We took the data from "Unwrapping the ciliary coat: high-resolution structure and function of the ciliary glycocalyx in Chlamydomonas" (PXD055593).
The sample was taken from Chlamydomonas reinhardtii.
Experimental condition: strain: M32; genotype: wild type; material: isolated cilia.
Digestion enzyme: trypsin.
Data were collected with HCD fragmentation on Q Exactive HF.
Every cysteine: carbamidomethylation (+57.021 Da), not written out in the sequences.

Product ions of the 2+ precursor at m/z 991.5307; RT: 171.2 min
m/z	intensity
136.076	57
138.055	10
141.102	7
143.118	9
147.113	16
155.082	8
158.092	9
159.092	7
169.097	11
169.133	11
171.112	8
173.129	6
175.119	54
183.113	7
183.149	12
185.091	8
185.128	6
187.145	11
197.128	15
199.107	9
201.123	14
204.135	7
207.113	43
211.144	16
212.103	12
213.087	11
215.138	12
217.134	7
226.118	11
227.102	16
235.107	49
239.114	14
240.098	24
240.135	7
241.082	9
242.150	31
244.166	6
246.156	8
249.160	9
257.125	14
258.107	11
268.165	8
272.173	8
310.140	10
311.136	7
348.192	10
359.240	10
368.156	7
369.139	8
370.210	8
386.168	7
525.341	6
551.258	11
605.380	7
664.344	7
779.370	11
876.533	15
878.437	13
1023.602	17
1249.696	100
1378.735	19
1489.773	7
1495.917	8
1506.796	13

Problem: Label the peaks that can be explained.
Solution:
- Y immonium, 136.076
- y1-NH3, 158.092
- y1, 175.119
- int. LA, 185.128
- int. TL-CO, 187.145
- int. TL-H2O, 197.128
- int. EP-CO, 199.107
- a2, 207.113
- int. TL, 215.138
- int. EP, 227.102
- b2, 235.107
- int. QE-H2O, 240.098
- int. LQ, 242.150
- y2, 246.156
- int. QQ, 257.125
- int. QE, 258.107
- b3, 348.192
- y3, 359.240
- int. QQE-H2O, 368.156
- int. LQQ, 370.210
- int. QQE, 386.168
- y5, 605.380
- y8, 876.533
- y9, 1023.602
- y11, 1249.696
- y12, 1378.735
- y13-NH3, 1489.773
- y13, 1506.796

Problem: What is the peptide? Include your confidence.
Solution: AYLQQEPEFGTLFVLAR
Estimated probability: 0.99